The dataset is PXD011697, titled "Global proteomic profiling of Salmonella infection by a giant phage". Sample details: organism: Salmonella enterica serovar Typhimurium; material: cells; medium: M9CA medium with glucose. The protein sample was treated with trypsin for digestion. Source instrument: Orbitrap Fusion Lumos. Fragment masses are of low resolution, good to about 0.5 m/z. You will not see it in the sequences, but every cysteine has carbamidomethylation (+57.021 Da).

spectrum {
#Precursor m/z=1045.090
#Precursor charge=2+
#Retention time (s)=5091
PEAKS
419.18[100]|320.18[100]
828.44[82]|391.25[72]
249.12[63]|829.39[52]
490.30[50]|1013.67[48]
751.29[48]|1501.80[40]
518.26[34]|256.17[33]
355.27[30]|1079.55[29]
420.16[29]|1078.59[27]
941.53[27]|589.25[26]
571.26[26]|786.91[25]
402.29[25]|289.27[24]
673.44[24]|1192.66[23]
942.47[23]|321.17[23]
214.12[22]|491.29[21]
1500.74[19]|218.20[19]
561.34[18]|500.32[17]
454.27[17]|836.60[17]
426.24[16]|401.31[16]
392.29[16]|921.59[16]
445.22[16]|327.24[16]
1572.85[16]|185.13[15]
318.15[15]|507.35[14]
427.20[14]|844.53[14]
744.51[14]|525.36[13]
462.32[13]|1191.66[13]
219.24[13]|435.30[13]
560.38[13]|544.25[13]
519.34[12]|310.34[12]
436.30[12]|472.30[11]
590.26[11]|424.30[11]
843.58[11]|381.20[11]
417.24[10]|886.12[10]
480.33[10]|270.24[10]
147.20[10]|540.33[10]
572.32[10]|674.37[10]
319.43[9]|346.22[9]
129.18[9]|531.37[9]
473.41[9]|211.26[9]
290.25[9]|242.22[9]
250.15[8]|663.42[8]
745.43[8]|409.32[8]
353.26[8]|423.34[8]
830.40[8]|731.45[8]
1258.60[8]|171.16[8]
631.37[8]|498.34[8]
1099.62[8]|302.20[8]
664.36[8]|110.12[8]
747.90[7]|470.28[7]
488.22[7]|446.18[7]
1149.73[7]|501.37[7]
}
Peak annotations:
147.20  y1 +K
218.20  y2 +A
289.27  y3 +A
402.29  y4 +I
531.37  y5 +E
731.45  y7 +AE
828.44  y8 +P
941.53  y9 +L
1078.59  y10 +H
1191.66  y11 +L
1500.74  y14 +PLV
751.29  y14++
249.12  b2 +TM(ox)
320.18  b3 +A
419.18  b4 +V
518.26  b5 +V
589.25  b6 +A
631.37  b12++
129.18  y1-H2O
302.20  b3-H2O
500.32  b5-H2O
571.26  b6-H2O
391.25  a4
490.30  a5
561.34  a6
110.12  H immonium
420.16  b4 isotope
501.37  b5-H2O isotope
519.34  b5 isotope
572.32  b6-H2O isotope
590.26  b6 isotope
829.39  y8 isotope
Proposed sequence: TM(ox)AVVAPLVLHLPAEEIAAK [firm, 99%]
Mods: oxidation on M2
Elemental formula: C95H161N23O27S
Explained intensity: 50%
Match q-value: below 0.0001
Order taken from the database: T1-M2, P7-V9, A14-E15